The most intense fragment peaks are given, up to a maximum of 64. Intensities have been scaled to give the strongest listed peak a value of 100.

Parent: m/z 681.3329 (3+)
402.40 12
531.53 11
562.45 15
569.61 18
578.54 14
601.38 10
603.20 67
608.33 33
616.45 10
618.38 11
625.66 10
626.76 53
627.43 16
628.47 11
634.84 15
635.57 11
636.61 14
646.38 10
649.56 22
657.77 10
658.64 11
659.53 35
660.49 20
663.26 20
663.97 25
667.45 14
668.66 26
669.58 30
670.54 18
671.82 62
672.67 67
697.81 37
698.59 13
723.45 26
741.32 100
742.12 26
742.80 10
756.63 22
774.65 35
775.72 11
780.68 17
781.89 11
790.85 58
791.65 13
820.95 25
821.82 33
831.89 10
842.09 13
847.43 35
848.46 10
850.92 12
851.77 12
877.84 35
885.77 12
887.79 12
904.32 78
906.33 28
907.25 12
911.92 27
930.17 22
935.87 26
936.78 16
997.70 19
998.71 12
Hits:
1. ATPDEANNAISALDGAELGGR	toss-up, 55%
Peak labels:
y14(2+): 672.67
b18(2+): 877.84
y8: 774.65
y7: 659.53
b13(2+): 634.84
b12(2+): 578.54
y4: 402.40
y8+i: 775.72

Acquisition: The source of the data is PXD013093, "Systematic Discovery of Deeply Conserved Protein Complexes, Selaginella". Material from Selaginella moellendorffii was analysed. Recorded for this sample: run type: fraction series; material: green tissue; extract: native protein extract, size exclusion chromatography; fraction: SEC fraction 20. The protease used was trypsin. Acquired on Orbitrap Fusion Lumos. Low-resolution MS/MS; allow 0.5 m/z on fragment masses.